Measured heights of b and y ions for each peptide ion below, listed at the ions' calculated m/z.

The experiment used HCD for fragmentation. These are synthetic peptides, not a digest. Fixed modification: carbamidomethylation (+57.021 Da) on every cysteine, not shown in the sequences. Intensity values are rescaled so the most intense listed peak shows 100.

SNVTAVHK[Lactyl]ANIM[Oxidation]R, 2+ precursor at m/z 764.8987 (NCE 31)
175.119	32	y1
202.082	100	b2
301.151	36	b3
322.154	8	y2
402.198	20	b4
435.238	17	y3
473.235	30	b5
479.250	21	y7^2+
528.785	12	y8^2+
547.783	1	b10^2+
549.281	12	y4
564.303	15	y9^2+
572.304	13	b6
604.325	2	b11^2+
614.827	30	y10^2+
620.318	32	y5
664.361	10	y11^2+
709.363	21	b7
721.383	17	y12^2+
820.435	35	y6
909.479	19	b8
957.493	58	y7
980.516	3	b9
1056.562	23	y8
1094.559	2	b10
1127.599	17	y9
1207.643	3	b11
1228.647	12	y10
1327.715	1	y11
1354.678	1	b12

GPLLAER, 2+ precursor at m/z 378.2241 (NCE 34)
155.081	87	b2
175.119	77	y1
268.166	14	b3
304.162	6	y2
349.713	3	y6^2+
375.199	48	y3
488.283	100	y4
601.367	77	y5

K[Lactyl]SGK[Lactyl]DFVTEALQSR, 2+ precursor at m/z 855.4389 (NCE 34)
175.119	17	y1
262.151	13	y2
288.155	29	b2
345.177	27	b3
390.210	19	y3
503.294	16	y4
545.293	12	b4
574.331	35	y5
660.320	14	b5
703.373	24	y6
804.421	100	y7
807.388	6	b6
903.489	60	y8
906.457	4	b7
1050.558	73	y9
1165.585	95	y10
1207.584	2	b10
1365.701	14	y11
1422.722	64	y12
1509.754	40	y13

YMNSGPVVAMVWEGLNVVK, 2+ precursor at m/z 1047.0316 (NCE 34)
147.113	29	y1
246.181	17	y2
295.111	39	b2
345.250	6	y3
409.154	21	b3
459.293	34	y4
496.186	6	b4
553.208	5	b5
572.377	8	y5
629.398	58	y6
650.260	3	b6
749.329	4	b7
758.441	24	y7
848.397	4	b8
919.434	4	b9
944.520	69	y8
1043.588	32	y9
1174.629	50	y10
1245.666	100	y11
1335.622	3	b12
1344.734	43	y12
1443.803	5	y13
1540.856	30	y14
1597.877	14	y15
1684.909	7	y16

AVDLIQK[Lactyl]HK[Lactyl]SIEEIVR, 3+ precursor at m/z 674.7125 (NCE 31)
171.113	79	b2
175.119	24	y1
274.187	8	y2
286.140	80	b3
379.724	1	y6^2+
387.271	10	y3
399.224	18	b4
512.308	4	b5
516.314	14	y4
523.298	1	y8^2+
589.332	2	b9^2+
591.828	22	y9^2+
632.848	1	b10^2+
640.366	1	b6
645.357	21	y5
689.390	1	b11^2+
691.886	28	y10^2+
755.915	31	y11^2+
758.441	15	y6
812.457	47	y12^2+
818.433	1	b13^2+
840.483	1	b7
845.473	32	y7
868.999	32	y13^2+
924.509	1	b15^2+
926.512	100	y14^2+
976.047	2	y15^2+
977.541	2	b8
1045.589	30	y8
1182.648	29	y9
1264.690	1	b10
1382.764	11	y10
1510.822	5	y11
1635.859	1	b13

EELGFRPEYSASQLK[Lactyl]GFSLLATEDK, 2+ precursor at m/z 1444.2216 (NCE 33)
147.113	16	y1
262.140	54	y2
391.182	19	y3
492.230	63	y4
563.267	100	y5
676.351	49	y6
732.367	26	b6
789.435	15	y7
876.467	31	y8
1080.557	22	y10
1494.686	26	b13
1607.770	21	b14
1807.886	19	b15

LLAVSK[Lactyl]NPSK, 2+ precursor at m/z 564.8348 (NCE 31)
147.113	53	y1
227.175	69	b2
234.145	4	y2
298.213	34	b3
331.198	22	y3
366.698	1	y6^2+
397.281	1	b4
445.241	21	y4
451.751	2	y8^2+
484.313	1	b5
645.357	14	y5
732.389	58	y6
831.457	39	y7
902.494	100	y8
1015.578	9	y9

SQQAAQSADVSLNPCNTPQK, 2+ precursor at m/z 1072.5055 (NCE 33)
216.098	25	b2
344.156	25	b3
372.224	41	y3
415.194	21	b4
473.272	8	y4
486.231	18	b5
587.315	9	y5
844.398	100	y7
958.441	30	y8
986.454	8	b10
1071.525	13	y9
1158.557	41	y10
1257.626	15	y11
1372.653	19	y12
1443.690	12	y13
1530.722	26	y14
1658.780	8	y15
1729.817	10	y16

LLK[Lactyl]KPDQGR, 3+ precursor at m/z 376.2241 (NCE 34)
175.119	63	y1
232.140	5	y2
286.643	2	y5^2+
350.690	6	y6^2+
360.199	47	y3
450.749	4	y7^2+
475.226	7	y4
572.279	100	y5
700.374	19	y6
900.490	2	y7